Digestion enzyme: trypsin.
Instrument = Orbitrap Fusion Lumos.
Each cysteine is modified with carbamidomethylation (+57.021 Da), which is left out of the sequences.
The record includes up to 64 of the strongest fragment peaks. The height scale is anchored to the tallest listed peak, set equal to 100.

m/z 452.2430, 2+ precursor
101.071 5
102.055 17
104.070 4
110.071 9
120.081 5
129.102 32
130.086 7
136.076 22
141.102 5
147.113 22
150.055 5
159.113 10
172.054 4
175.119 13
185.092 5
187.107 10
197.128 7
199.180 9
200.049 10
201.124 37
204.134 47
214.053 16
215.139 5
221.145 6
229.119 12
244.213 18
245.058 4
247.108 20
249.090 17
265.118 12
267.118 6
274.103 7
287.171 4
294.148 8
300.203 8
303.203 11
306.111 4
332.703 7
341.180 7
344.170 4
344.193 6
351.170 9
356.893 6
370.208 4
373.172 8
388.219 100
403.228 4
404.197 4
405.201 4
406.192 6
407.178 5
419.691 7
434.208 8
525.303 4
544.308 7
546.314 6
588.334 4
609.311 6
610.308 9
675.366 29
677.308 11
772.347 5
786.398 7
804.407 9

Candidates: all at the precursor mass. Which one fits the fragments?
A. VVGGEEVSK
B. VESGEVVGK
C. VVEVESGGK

Option: B; peptide: VESGEVVGK.

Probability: 99%
Assignments: imm E = 102.055, y1-H2O = 129.102, y1-NH3 = 130.086, y1 = 147.113, y2-NH3 = 187.107, a2 = 201.124, y2 = 204.134, b2 = 229.119, ESG internal = 274.103, y3 = 303.203, b4 = 373.172, y6 = 588.334, y7 = 675.366, y8-H2O = 786.398, y8 = 804.407